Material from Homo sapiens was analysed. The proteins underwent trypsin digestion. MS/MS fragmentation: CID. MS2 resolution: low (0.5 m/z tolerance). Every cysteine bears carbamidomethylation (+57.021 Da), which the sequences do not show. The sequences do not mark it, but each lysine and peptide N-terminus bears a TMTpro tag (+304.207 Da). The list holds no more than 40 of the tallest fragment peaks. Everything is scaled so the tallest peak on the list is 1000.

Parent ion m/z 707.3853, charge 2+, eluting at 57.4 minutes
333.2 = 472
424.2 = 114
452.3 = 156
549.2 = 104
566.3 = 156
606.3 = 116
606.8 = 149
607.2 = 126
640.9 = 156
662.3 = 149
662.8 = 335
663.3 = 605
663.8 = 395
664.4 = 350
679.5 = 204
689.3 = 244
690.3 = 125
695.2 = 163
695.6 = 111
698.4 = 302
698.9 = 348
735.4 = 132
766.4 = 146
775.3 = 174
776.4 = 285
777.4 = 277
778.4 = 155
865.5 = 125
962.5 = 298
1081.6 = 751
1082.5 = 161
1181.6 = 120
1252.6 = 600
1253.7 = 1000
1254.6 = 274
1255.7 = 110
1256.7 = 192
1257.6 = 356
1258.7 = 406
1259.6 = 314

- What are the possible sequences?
  FNLSVTDASR
Confidence: 0.99

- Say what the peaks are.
  m/z 333.2: y3
m/z 424.2: a1
m/z 452.3: b1
m/z 549.2: y5
m/z 566.3: b2
m/z 662.3: b3-NH3
m/z 679.5: b3
m/z 698.9: p-H2O++
m/z 735.4: y7
m/z 766.4: b4
m/z 865.5: b5
m/z 962.5: y9
m/z 1081.6: b7
m/z 1082.5: b7 13C

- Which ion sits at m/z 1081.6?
  m/z 1081.6 is identified as b7, representing the first 7 residues (FNLSVTD), charge 1+.

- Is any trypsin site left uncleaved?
  None were missed.